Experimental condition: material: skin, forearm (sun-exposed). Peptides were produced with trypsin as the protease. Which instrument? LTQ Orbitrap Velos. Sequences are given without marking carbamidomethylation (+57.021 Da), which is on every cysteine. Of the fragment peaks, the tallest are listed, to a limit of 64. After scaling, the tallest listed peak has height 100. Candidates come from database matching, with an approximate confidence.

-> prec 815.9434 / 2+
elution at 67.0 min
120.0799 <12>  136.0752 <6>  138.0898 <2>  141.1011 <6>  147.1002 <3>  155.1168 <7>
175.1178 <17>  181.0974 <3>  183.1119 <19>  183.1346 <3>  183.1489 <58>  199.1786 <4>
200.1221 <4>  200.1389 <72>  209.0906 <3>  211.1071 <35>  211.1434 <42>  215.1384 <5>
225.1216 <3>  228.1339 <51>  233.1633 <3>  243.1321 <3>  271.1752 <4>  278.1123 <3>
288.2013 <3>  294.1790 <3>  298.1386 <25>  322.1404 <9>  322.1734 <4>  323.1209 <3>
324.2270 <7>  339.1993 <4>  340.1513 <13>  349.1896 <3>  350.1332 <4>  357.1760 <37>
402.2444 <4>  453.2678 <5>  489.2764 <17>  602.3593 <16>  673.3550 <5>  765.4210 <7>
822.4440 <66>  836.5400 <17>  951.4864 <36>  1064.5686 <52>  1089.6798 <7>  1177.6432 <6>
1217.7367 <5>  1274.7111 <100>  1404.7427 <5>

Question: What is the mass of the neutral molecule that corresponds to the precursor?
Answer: That works out to 1629.872 Da: (m/z − 1.00728) × 2.

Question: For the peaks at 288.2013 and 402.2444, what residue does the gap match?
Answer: Gap of 114.0431 observed, consistent with residue mass 114.0429 for asparagine (N).

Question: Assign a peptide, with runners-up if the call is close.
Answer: NLEPILEGYISNLR
Reliability: 99%

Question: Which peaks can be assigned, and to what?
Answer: Imm-Y at 136.0752 | y1 at 175.1178 | PI-CO internal at 183.1489 | a2 at 200.1389 | b2-NH3 at 211.1071 | PI internal at 211.1434 | LE-CO internal at 215.1384 | LE-H2O internal at 225.1216 | b2 at 228.1339 | LE internal at 243.1321 | y2-NH3 at 271.1752 | y2 at 288.2013 | PIL internal at 324.2270 | b3-NH3 at 340.1513 | EGY internal at 350.1332 | b3 at 357.1760 | y3 at 402.2444 | LEPI internal at 453.2678 | y4 at 489.2764 | y5 at 602.3593 | PILEGY internal at 673.3550 | y6 at 765.4210 | y7 at 822.4440 | y8 at 951.4864 | y9 at 1064.5686 | y10 at 1177.6432 | y11 at 1274.7111

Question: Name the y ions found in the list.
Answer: y1, y2, y3, y4, y5, y6, y7, y8, y9, y10 and y11.